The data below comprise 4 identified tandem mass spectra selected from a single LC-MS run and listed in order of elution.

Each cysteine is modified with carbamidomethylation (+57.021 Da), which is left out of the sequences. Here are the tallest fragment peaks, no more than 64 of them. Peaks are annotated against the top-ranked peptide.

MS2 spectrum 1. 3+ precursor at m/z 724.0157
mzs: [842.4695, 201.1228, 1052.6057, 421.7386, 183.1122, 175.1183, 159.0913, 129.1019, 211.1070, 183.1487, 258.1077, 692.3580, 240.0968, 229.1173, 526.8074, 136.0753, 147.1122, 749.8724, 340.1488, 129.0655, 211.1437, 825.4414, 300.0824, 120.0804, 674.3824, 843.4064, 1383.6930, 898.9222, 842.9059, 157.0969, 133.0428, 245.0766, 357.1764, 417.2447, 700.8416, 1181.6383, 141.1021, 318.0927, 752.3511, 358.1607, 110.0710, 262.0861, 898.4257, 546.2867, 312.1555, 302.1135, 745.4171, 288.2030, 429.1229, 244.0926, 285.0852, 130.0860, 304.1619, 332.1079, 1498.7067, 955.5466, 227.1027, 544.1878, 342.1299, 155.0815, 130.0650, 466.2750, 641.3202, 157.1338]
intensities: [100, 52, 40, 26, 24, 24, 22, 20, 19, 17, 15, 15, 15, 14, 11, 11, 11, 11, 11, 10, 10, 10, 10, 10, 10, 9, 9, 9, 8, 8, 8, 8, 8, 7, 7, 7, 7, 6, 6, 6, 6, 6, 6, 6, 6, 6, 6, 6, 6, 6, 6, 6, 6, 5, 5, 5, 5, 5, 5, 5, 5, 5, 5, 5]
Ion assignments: 159.0913 immonium W; 175.1183 y1; 183.1487 int PI-CO; 201.1228 a2; 211.1070 b2-H2O; 211.1437 int PI; 227.1027 int EP; 229.1173 b2; 240.0968 int EQ-H2O; 245.0766 int DE; 258.1077 int EQ; 300.0824 int DSD-H2O; 302.1135 int WD; 304.1619 y2; 318.0927 int DSD; 332.1079 int SDE; 340.1488 b3-H2O; 342.1299 int DEP; 357.1764 int VEQ; 358.1607 b3; 417.2447 y3; 421.7386 y7++; 526.8074 y9++; 546.2867 y4; 674.3824 y5; 692.3580 y12++; 745.4171 y6; 749.8724 y13++; 825.4414 y7-NH3; 842.4695 y7; 842.9059 y14++; 843.4064 y14++ M+1; 898.4257 y15-NH3++; 898.9222 y15-NH3++ M+1; 955.5466 y8; 1052.6057 y9; 1181.6383 y10; 1383.6930 y12
Best match: EVEQWDSDEPIPAKELER
Match confidence: 0.99
Theoretical neutral mass: 2169.0226 Da; Error: +1.2 ppm; Protein match: Glyoxylate reductase/hydroxypyruvate reductase (GRHPR, Q9UBQ7)

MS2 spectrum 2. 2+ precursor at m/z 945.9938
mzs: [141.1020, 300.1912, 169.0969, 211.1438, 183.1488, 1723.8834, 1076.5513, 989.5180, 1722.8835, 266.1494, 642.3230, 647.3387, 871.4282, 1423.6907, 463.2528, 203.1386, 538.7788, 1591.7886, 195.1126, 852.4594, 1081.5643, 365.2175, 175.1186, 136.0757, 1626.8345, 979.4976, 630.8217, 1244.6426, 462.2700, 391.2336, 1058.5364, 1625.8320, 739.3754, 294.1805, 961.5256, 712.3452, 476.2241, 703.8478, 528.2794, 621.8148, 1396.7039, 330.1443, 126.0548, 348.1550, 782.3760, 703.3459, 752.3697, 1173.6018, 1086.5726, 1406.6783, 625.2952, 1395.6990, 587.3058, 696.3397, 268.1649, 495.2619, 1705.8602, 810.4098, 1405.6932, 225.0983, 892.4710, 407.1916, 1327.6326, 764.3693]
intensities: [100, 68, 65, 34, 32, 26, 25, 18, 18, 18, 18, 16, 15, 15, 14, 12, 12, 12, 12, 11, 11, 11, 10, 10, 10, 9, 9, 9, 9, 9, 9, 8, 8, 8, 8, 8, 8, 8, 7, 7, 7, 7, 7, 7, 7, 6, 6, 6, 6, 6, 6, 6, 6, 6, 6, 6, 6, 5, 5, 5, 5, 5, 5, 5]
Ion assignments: 136.0757 immonium Y; 141.1020 a2; 169.0969 b2; 183.1488 int PI-CO; 195.1126 int PP; 203.1386 y2; 211.1438 int PI; 225.0983 int HS; 266.1494 b3; 268.1649 int PVA; 294.1805 int PPV; 300.1912 y3; 330.1443 int PSY-H2O; 348.1550 int PSY; 365.2175 int PPVA; 391.2336 int PPPV; 462.2700 b5; 463.2528 y4; 528.2794 int PPVAY; 642.3230 int PPVAYN; 647.3387 y6; 810.4098 b8; 871.4282 y8; 1081.5643 y10; 1244.6426 b12; 1591.7886 b15; 1625.8320 y15; 1626.8345 y15 M+1; 1705.8602 y16-NH3; 1722.8835 y16; 1723.8834 y16 M+1
Best match: APPPVAYNPIHSPSYPLA
Match confidence: 0.99
Theoretical neutral mass: 1889.9676 Da; Error: +2.9 ppm; Protein match: Synaptopodin-2 (SYNPO2, Q9UMS6)

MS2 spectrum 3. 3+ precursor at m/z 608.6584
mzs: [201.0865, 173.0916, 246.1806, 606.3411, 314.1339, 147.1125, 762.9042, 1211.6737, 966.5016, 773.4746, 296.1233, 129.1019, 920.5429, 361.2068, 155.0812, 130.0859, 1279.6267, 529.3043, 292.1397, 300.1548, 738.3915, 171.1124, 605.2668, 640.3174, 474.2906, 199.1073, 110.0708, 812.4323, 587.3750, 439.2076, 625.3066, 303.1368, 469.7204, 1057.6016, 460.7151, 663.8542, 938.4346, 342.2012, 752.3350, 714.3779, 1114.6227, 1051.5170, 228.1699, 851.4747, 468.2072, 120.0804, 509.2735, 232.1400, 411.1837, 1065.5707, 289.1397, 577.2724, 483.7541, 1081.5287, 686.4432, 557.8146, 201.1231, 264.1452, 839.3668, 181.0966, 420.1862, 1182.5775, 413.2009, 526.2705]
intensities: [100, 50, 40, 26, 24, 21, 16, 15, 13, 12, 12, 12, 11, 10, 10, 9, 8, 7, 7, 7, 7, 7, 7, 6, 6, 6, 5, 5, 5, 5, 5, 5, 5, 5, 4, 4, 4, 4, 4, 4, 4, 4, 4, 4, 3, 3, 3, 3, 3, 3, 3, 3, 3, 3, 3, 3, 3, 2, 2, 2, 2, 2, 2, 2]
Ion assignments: 110.0708 immonium H; 120.0804 immonium F; 129.1019 y1-H2O; 130.0859 y1-NH3; 147.1125 y1; 155.0812 int PG; 171.1124 int PT-CO; 173.0916 a2; 181.0966 int PT-H2O; 199.1073 int PT; 201.0865 b2; 228.1699 y2-H2O; 246.1806 y2; 292.1397 int PGH; 296.1233 int PTD-H2O; 300.1548 b3; 314.1339 int PTD; 342.2012 int LLD; 361.2068 y3; 411.1837 int PTDP; 413.2009 int VPTD; 439.2076 int PGHF; 468.2072 int PTDPG; 474.2906 y4; 529.3043 y9++; 557.8146 y10++; 587.3750 y5; 605.2668 int PTDPGH; 606.3411 y11++; 625.3066 int PGHFSV; 663.8542 y12++; 686.4432 y6; 714.3779 y13++; 762.9042 y14++; 773.4746 y7; 812.4323 y15++; 920.5429 y8; 1057.6016 y9; 1114.6227 y10; 1211.6737 y11
Best match: AQ(+0.98)VPTDPGHFSVLLDVK
Match confidence: 0.99
Theoretical neutral mass: 1822.9465 Da; Error: +3.8 ppm; Protein match: Heat shock protein beta-6 (HSPB6, O14558)

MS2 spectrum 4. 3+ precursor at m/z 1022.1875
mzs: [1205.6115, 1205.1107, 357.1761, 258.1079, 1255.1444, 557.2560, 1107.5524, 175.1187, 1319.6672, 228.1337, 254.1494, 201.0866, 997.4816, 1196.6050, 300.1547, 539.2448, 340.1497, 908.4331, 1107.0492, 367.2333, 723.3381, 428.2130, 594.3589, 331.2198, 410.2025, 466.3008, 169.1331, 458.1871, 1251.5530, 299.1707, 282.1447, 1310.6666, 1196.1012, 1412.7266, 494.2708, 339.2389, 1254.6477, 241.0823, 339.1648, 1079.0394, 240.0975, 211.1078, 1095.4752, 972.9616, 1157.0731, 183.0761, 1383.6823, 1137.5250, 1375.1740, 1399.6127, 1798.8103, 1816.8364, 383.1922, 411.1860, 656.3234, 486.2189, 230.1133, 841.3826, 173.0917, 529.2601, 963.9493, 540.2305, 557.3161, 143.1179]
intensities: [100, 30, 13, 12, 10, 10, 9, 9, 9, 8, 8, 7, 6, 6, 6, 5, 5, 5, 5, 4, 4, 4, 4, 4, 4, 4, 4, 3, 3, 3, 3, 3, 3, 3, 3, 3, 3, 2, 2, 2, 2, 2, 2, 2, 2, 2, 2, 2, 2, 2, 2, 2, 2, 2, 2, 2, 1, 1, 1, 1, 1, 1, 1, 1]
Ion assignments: 173.0917 a2; 175.1187 y1; 183.0761 b2-H2O; 201.0866 b2; 230.1133 int ASA; 254.1494 int PVG; 282.1447 b3-H2O; 299.1707 int AVQ; 300.1547 b3; 331.2198 y2; 339.1648 int VQE-H2O; 357.1761 int VQE; 367.2333 int PVGL; 410.2025 b4-H2O; 411.1860 b4-NH3; 428.2130 b4; 466.3008 int PVGLV; 529.2601 a5; 539.2448 b5-H2O; 540.2305 b5-NH3; 557.2560 b5; 557.3161 y4; 594.3589 int PVGLVQ; 656.3234 b6; 908.4331 y15++; 963.9493 y16-NH3++; 997.4816 y7; 1095.4752 y8-NH3; 1107.0492 y19++; 1107.5524 y19++ M+1; 1196.1012 y21-H2O++; 1196.6050 y21-NH3++; 1205.1107 y21++; 1254.6477 y22++
Best match: EAVQEVPVGLVQPASATLYDYYNPERR
Match confidence: 0.90
Theoretical neutral mass: 3063.5302 Da; Error: +3.4 ppm

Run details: Sample: Homo sapiens. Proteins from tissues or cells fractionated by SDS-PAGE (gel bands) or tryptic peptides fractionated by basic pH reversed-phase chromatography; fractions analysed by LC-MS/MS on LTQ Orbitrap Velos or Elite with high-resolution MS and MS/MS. Conditions of this sample: clinical group: histologically normal; time: adult; material: gallbladder; extract: basic reversed-phase peptide fractionation; method: basic reversed-phase fractionation, LTQ Orbitrap Elite; fraction: 16. Fragmentation was done with HCD.